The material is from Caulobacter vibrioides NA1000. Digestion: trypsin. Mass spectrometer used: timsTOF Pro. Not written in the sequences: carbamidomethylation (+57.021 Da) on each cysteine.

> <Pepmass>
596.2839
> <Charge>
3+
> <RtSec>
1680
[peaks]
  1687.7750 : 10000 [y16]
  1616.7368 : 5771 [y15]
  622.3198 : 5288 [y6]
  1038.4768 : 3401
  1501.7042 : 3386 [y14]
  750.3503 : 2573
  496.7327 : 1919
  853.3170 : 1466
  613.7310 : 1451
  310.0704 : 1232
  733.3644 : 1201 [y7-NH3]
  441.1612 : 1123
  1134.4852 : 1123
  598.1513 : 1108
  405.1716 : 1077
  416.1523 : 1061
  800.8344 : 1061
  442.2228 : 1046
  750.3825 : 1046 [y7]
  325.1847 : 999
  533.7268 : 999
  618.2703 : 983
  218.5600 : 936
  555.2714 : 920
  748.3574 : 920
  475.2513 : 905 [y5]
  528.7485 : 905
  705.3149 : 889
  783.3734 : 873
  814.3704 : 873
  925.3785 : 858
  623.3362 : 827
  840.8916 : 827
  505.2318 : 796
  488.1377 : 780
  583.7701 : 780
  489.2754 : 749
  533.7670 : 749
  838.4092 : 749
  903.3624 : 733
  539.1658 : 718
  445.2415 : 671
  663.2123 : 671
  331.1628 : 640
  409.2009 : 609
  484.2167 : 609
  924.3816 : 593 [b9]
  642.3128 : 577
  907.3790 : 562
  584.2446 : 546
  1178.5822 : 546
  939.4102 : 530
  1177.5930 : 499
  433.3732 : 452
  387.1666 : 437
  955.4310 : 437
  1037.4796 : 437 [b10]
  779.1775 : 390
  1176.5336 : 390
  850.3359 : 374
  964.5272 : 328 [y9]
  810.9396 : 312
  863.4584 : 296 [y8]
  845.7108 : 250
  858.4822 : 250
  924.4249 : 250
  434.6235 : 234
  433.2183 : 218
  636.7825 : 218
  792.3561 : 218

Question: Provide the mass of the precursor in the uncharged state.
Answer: Applying (m/z − 1.00728) × 3 yields 1785.830 Da.

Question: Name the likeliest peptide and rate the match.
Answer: VADGMHPDTLQFGAEAK
Confidence: firm

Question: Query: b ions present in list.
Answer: b9 and b10.